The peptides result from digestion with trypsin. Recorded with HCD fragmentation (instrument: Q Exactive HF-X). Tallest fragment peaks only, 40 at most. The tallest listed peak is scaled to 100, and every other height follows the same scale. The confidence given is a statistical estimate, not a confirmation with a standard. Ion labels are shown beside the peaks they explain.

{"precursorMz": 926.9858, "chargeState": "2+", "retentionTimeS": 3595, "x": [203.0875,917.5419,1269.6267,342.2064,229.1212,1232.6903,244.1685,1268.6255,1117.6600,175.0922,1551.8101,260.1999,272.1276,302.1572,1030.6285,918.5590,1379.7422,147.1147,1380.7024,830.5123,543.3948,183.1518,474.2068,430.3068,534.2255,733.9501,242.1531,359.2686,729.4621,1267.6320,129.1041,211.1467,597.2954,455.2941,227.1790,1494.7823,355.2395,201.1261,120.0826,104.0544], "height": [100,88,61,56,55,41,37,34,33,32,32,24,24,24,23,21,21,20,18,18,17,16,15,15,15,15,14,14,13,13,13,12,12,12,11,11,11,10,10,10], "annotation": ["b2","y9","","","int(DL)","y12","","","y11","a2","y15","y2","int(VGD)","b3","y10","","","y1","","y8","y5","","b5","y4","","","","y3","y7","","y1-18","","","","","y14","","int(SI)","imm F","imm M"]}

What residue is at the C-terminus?
It is lysine (K).

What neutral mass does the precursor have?
The m/z less the proton mass (1.00728), all multiplied by 2, is 1851.957 Da.

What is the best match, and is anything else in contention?
MAVGDFDSISTADLAVLK (99%)